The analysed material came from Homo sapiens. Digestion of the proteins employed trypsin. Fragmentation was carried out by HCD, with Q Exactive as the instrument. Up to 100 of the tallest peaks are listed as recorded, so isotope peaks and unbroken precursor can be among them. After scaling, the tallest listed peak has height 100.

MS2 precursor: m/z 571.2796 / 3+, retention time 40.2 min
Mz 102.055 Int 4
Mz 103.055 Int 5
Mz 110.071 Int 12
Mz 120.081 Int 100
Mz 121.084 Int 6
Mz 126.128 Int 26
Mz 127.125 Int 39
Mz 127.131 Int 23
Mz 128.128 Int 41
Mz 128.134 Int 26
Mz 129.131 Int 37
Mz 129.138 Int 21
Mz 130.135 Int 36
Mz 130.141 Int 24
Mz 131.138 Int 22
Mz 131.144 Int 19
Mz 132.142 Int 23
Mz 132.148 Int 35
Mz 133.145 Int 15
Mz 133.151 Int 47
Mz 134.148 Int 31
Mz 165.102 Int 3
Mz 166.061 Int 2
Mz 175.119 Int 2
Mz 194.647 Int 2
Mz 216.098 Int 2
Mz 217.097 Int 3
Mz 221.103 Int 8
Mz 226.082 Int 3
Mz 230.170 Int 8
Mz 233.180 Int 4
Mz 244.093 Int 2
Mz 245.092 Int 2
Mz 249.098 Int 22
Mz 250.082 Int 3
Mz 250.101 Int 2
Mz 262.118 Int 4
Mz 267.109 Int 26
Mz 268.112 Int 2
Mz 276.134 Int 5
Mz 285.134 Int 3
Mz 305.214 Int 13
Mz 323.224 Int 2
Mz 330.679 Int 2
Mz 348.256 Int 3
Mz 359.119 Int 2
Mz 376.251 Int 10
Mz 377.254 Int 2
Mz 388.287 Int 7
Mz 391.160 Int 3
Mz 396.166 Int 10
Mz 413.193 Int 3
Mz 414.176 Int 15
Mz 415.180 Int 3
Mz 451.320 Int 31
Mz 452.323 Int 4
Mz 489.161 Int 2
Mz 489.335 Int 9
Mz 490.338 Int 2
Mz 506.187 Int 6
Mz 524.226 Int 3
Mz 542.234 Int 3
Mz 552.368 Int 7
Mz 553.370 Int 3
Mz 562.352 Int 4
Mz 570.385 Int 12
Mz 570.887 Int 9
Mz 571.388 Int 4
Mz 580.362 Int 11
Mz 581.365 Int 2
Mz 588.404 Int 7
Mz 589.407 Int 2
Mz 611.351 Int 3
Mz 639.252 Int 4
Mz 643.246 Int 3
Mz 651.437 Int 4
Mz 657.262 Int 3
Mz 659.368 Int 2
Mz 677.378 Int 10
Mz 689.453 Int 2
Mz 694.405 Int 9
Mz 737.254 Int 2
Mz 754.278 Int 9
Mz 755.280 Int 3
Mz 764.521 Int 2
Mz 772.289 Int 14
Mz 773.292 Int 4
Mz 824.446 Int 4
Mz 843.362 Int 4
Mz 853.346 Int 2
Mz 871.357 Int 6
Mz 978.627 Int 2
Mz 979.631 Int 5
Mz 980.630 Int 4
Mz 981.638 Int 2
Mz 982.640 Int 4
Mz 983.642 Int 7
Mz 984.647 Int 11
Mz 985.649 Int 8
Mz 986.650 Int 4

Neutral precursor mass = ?
The calculation (m/z − 1.00728) × 3 returns 1710.817 Da.

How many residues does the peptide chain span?
Length: 11 residues.

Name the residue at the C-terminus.
It is lysine (K).

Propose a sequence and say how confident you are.
EHFQDDVFNEK[TMTpro] (almost certain)

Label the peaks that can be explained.
ion	m/z
imm(F)	120.081
tag reporter	133.151
tag reporter	128.128
tag reporter	127.125
tag reporter	129.131
tag reporter	130.135
tag reporter	132.148
y1	451.320
tag reporter	134.148
tag reporter	128.134
b2	267.109
tag reporter	126.128
tag reporter	130.141
tag reporter	127.131
tag reporter	132.142
b2-H2O	249.098
tag reporter	131.138
tag reporter	129.138
tag reporter	131.144
b3	414.176
tag reporter	133.145
b6	772.289
whole tag	305.214
imm(H)	110.071
y2	580.362
b3-H2O	396.166
y3-NH3	677.378
b6-H2O	754.278
y3	694.405
b7	871.357
imm(F) isotope	121.084
internal-FQDD	506.187
internal-FQ	276.134
b6 isotope	773.292
a7	843.362
y1 isotope	452.323
y2-H2O	562.352
b5-H2O	639.252
a1	102.055
internal-FN	262.118
y4-NH3	824.446
internal-HF	285.134
internal-HFQ	413.193
b5	657.262
b6-H2O isotope	755.280
b4-H2O	524.226
internal-FQD	391.160
b4	542.234
b3 isotope	415.180
internal-QD	244.093
b2-H2O isotope	250.101
y2 isotope	581.365
internal-QDD	359.119
b7-H2O	853.346
internal-QD-CO	216.098
b2 isotope	268.112

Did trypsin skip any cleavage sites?
No, none.

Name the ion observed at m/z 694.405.
The peak at m/z 694.405 is the ion y3, which here means the last 3 residues (NEK), charge 1+.

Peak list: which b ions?
b2, b3, b4, b5, b6 and b7.